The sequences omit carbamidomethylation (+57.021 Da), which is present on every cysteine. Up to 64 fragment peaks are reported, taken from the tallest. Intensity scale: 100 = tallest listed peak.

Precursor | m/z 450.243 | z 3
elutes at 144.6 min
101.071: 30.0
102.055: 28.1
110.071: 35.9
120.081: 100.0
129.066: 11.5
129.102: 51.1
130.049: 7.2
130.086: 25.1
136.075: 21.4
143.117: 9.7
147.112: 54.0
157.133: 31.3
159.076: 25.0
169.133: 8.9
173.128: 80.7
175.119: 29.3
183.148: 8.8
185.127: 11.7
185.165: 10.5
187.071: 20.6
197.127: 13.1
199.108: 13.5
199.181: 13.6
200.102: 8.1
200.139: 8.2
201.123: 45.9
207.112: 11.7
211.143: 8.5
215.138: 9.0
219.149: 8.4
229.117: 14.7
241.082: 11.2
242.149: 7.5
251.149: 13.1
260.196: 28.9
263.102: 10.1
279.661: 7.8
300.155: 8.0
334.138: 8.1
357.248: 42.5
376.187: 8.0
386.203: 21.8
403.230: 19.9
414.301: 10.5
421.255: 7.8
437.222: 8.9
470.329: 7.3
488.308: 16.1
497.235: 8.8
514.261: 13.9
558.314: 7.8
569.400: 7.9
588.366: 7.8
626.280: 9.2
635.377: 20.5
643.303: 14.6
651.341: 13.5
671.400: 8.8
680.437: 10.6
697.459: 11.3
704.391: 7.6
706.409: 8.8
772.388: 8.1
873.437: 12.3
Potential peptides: {"KGEAQEAFDILK": "99%"}
Formula: C60H97N15O20
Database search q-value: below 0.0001
Protein: Leucine-rich PPR motif-containing protein, mitochondrial (lrpprc, A0A8N1TT16)
Organism: Danio rerio
Measured neutral mass: 1347.707 Da
Residues the ladder does not order: K1-A4, D9-I10
Peak identities:
ion	m/z
y1	147.112
y2	260.196
y4	488.308
y5	635.377
y6	706.409
b4	386.203
b5	514.261
b6	643.303
y1-H2O	129.102
y1-NH3	130.086
b5-NH3	497.235
b6-NH3	626.280
internal-AFD	334.138
internal-FDI	376.187
immonium Q	101.071
immonium E	102.055
immonium F	120.081
Looks chimeric with: SLQVLPLK (2+), giving b2 201.123, y3 357.248, y4 470.329, y5 569.400, y6 697.459

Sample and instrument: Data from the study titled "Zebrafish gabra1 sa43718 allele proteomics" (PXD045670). The sample material stems from Danio rerio. Conditions of this sample: material: whole brain homogenate. enzyme=trypsin. Instrument: Q Exactive.